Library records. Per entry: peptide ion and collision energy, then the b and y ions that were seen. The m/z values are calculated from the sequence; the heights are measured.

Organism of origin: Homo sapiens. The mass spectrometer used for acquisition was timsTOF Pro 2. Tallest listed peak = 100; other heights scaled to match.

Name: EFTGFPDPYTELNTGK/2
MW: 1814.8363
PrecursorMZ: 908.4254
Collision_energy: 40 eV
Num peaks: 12
277.118 18 b2
378.166 33 b3
435.187 47 b4
532.309 37 y5
582.256 100 b5
762.399 31 y7
1022.515 63 y9
1137.542 8 y10
1234.595 42 y11
1381.663 42 y12
1397.626 24 b12
1438.685 24 y13

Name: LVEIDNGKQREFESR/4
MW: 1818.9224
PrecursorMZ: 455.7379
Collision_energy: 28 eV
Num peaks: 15
262.151 36 y2
391.194 39 y3
412.206 68 y6^2+
455.286 40 b4
476.236 22 y7^2+
538.262 34 y4
540.283 39 y8^2+
568.794 61 y9^2+
625.815 80 y10^2+
667.305 32 y5
683.329 41 y11^2+
684.356 24 b6
739.871 43 y12^2+
741.378 8 b7
804.392 100 y13^2+

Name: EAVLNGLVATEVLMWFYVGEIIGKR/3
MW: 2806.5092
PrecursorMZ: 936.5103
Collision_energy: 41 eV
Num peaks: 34
201.087 33 b2
293.705 58 y5^2+
300.155 63 b3
360.235 61 y3
473.319 65 y4
527.282 38 b5
584.304 10 b6
586.404 30 y5
591.338 90 y10^2+
684.377 24 y11^2+
697.388 13 b7
715.446 21 y6
749.897 10 y12^2+
772.468 23 y7
796.456 10 b8
806.439 68 y13^2+
855.974 40 y14^2+
871.536 23 y8
920.495 20 y15^2+
971.019 10 y16^2+
1006.537 23 y17^2+
1034.599 27 y9
1056.072 48 y18^2+
1112.614 42 y19^2+
1141.124 100 y20^2+
1181.668 43 y10
1196.652 12 b12
1198.146 91 y21^2+
1254.688 11 y22^2+
1304.222 42 y23^2+
1309.736 10 b13
1367.747 10 y11
1498.787 36 y12
1611.872 45 y13

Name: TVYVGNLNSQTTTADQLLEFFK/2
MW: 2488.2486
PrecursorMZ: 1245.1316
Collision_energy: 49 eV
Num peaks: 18
441.250 83 y3
463.255 24 b4
570.292 26 y4
634.320 22 b6
683.376 28 y5
747.404 22 b7
796.460 87 y6
924.519 22 y7
948.479 59 b9
1039.546 100 y8
1076.537 85 b10
1110.583 22 y9
1211.631 46 y10
1312.678 24 y11
1413.726 67 y12
1450.717 24 b14
1541.785 24 y13
1628.817 22 y14

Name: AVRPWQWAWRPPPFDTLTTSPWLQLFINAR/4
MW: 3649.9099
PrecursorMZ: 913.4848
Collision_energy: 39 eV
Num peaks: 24
246.156 16 y2
360.199 35 y3
462.746 38 b7^2+
473.283 100 y4
580.832 59 y9^2+
620.352 58 y5
629.359 59 y10^2+
669.354 38 b10^2+
672.875 9 y11^2+
733.436 79 y6
861.494 54 y7
945.981 55 b15^2+
974.578 31 y8
996.505 33 b16^2+
1053.047 48 b17^2+
1060.562 8 y18^2+
1103.571 32 b18^2+
1154.095 8 b19^2+
1160.657 35 y9
1197.611 49 b20^2+
1257.710 33 y10
1339.177 55 b22^2+
1395.719 32 b23^2+
1459.748 8 b24^2+

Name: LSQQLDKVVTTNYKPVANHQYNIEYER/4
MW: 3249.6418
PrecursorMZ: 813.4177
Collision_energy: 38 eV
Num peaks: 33
329.182 69 b3
457.241 60 b4
556.819 31 b10^2+
570.325 21 b5
596.267 74 y4
626.291 76 y9^2+
683.313 34 y10^2+
685.352 18 b6
709.352 32 y5
718.831 56 y11^2+
768.365 100 y12^2+
809.944 21 b14^2+
813.446 57 b7
816.892 57 y13^2+
823.394 21 y6
880.939 15 y14^2+
912.515 31 b8
962.471 31 y15^2+
986.458 29 y7
1011.583 22 b9
1019.492 34 y16^2+
1069.074 100 b19^2+
1070.016 16 y17^2+
1114.516 15 y8
1120.540 68 y18^2+
1133.103 40 b20^2+
1170.074 56 y19^2+
1251.575 62 y9
1341.170 47 y22^2+
1365.618 65 y10
1397.712 54 y23^2+
1618.880 15 b14
1632.776 15 y13

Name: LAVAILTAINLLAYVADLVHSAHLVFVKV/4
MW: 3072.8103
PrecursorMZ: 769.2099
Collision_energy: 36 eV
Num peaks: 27
284.197 100 b3
345.250 36 y3
355.234 60 b4
468.318 28 b5
492.318 56 y4
581.402 35 b6
591.386 49 y5
618.367 67 y11^2+
674.909 13 y12^2+
682.450 37 b7
732.422 44 y13^2+
753.487 23 b8
767.941 60 y14^2+
841.529 27 y7
866.571 64 b9
899.007 73 y16^2+
934.525 55 y17^2+
980.614 14 b10
991.067 58 y18^2+
999.599 13 y9
1047.609 13 y19^2+
1104.631 31 y20^2+
1136.657 12 y10
1196.691 47 y22^2+
1247.215 58 y23^2+
1303.757 27 y24^2+
1534.874 49 y14

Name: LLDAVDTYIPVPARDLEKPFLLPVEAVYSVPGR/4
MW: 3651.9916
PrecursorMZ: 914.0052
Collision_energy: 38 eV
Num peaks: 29
227.175 17 b2
329.193 41 y3
339.682 17 y6^2+
342.202 46 b3
413.239 45 b4
428.262 50 y4
512.308 15 b5
515.294 100 y5
587.317 40 y11^2+
627.335 31 b6
678.357 41 y6
728.383 23 b7
777.425 27 y7
822.461 17 y15^2+
848.462 41 y8
886.509 16 y16^2+
891.446 48 b8
977.505 35 y9
1004.530 20 b9
1005.549 7 b18^2+
1007.572 8 y18^2+
1173.626 61 y11
1227.181 52 y22^2+
1240.694 14 b22^2+
1276.715 18 y23^2+
1286.710 16 y12
1325.242 8 y24^2+
1338.754 32 b24^2+
1643.916 20 y15

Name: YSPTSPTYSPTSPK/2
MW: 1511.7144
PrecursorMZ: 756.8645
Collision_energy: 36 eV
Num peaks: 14
244.166 40 y2
529.298 43 y5
536.235 100 b5
616.330 20 y6
734.336 45 b7
779.393 65 y7
880.441 80 y8
897.399 17 b8
977.494 68 y9
1064.526 32 y10
1165.573 20 y11
1262.626 34 y12
1269.563 94 b12
1349.658 17 y13

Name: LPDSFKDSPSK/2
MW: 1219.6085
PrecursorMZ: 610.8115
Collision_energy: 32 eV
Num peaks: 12
234.145 85 y2
326.171 17 b3
413.203 88 b4
661.352 37 y6
688.366 17 b6
803.393 62 b7
808.420 42 y7
890.425 18 b8
895.452 100 y8
1010.479 62 y9
1074.510 18 b10
1107.532 40 y10

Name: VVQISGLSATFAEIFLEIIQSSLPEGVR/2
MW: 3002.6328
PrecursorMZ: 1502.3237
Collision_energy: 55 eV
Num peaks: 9
327.203 16 b3
557.304 100 y5
584.340 16 b6
670.388 16 y6
784.456 7 b8
844.452 8 y8
956.541 37 b10
972.511 18 y9
1676.926 8 b16

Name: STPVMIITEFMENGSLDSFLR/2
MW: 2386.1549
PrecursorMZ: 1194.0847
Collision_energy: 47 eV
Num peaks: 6
516.249 94 b5
522.303 42 y4
1119.575 100 b10
1137.553 61 y10
1268.594 33 y11
1544.705 61 y13